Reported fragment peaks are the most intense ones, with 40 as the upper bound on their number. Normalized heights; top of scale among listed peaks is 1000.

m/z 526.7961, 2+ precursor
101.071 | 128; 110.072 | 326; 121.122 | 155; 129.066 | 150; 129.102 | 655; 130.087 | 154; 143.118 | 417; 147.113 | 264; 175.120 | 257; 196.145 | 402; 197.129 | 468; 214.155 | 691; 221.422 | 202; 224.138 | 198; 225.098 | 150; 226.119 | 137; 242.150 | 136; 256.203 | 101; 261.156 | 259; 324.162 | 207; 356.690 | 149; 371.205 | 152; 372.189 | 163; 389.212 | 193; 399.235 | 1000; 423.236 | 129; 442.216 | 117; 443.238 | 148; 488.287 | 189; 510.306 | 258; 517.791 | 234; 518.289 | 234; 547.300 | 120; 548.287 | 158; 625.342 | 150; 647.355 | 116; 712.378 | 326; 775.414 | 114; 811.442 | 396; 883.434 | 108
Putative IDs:
* QIVSHVQNK (99%)
Precursor mass error: +0.2 ppm; Intensity explained: 58%; Backbone bonds with an ion: 7 of 8; Organism: Homo sapiens
Peak identities: [(147.113, "y1"), (261.156, "y2"), (389.212, "y3"), (488.287, "y4"), (625.342, "y5"), (712.378, "y6"), (356.690, "y6²⁺"), (811.442, "y7"), (242.150, "b2"), (129.102, "y1-H2O"), (130.087, "y1-NH3"), (371.205, "y3-H2O"), (372.189, "y3-NH3"), (224.138, "b2-H2O"), (547.300, "b5-H2O"), (548.287, "b5-NH3"), (647.355, "b6-NH3"), (775.414, "b7-NH3"), (101.071, "a1"), (214.155, "a2"), (517.791, "prec-H2O²⁺"), (518.289, "prec-NH3²⁺"), (225.098, "SH internal"), (423.236, "VSHV internal"), (110.072, "immonium H")]

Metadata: The sample was prepared from Homo sapiens. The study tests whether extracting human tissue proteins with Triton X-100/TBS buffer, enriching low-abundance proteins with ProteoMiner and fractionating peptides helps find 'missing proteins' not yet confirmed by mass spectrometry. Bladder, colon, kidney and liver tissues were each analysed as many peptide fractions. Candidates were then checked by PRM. Recorded for this sample: material: liver tissue; method: LC-MS/MS, Q Exactive HF. Fragmentation mode: HCD.